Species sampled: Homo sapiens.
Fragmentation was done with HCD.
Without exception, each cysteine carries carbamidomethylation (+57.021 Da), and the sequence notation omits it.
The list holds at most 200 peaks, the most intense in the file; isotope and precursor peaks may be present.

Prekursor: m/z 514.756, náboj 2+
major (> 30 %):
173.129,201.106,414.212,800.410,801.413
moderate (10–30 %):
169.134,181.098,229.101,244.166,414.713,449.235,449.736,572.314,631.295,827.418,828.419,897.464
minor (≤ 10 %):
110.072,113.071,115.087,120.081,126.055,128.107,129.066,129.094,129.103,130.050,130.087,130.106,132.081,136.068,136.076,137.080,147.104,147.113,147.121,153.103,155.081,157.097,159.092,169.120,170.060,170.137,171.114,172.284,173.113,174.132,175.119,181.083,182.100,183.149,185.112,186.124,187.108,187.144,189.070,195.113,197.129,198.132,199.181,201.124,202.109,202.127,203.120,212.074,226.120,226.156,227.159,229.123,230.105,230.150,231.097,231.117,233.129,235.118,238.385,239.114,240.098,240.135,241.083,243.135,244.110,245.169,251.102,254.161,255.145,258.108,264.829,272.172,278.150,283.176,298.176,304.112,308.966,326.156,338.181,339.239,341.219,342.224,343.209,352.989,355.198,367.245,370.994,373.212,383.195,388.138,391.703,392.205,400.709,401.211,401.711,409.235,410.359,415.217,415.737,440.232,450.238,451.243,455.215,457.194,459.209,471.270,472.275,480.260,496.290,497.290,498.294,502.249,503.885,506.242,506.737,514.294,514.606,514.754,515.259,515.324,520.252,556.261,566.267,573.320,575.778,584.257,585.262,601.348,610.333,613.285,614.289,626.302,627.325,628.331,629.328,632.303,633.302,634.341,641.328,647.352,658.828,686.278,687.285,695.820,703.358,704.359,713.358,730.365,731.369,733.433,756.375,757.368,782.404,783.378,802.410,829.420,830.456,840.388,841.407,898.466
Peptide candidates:
#1 MPPMTQAPR (confident)
Modified residues: none
Chemical formula: C43H73N13O12S2
Theoretical neutral mass: 1027.4943 Da
Intensity explained: 48%
Source protein: U1 small nuclear ribonucleoprotein A (SNRPA, P09012)
Residues: 144-152
Precursor neutral mass: 1027.497 Da
What each peak is: 175.119 y1, 272.172 y2, 343.209 y3, 471.270 y4, 572.314 y5, 703.358 y6, 800.410 y7, 400.709 y7^2, 897.464 y8, 449.235 y8^2, 229.101 b2, 326.156 b3, 457.194 b4, 254.161 y2-H2O, 255.145 y2-NH3, 278.150 y5-NH3^2, 782.404 y7-H2O, 783.378 y7-NH3, 391.703 y7-H2O^2, 440.232 y8-H2O^2, 201.106 a2, 506.242 parent-NH3^2, 514.754 parent^2, 195.113 PP internal, 626.302 PPMTQA internal, 202.109 a2 iso1, 230.105 b2 iso1, 392.205 y7-H2O^2 iso1, 401.211 y7^2 iso1, 401.711 y7^2 iso2, 449.736 y8^2 iso1, 450.238 y8^2 iso2, 472.275 y4 iso1, 515.259 parent^2 iso1, 573.320 y5 iso1, 704.359 y6 iso1, 801.413 y7 iso1, 802.410 y7 iso2, 898.466 y8 iso1